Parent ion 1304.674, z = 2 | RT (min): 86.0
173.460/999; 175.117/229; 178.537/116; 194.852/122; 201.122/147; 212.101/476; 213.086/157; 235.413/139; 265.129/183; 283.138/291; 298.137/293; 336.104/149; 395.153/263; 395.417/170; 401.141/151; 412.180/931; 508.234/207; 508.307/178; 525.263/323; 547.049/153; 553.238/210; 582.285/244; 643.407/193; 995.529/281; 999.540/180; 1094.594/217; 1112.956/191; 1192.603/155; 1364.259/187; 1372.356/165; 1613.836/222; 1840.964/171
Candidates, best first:
* NPAEIGWGAVGAEYVVESTGLFLTK (confidence 90%)
Modified residues: none
Formula: C120H182N28O37
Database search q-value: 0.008
Order not shown by the fragments: N1-P2, G8-V10, G11-V15, E17-L21, F22-K25
Fragment ions: 212.101 = b2+; 265.129 = b3-H2O+; 283.138 = b3+; 298.137 = internal PAE; 395.153 = b4-NH3+; 412.180 = b4+; 508.234 = b5-NH3+; 508.307 = y4+; 525.263 = b5+; 582.285 = b6+; 995.529 = y9+; 1094.594 = y10+; 1613.836 = y15+; 1840.964 = y18+

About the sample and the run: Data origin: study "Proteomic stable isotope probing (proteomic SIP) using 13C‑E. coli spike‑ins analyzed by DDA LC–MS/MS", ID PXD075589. The peptides result from digestion with trypsin. Fragmentation by HCD; spectra measured on Orbitrap Fusion.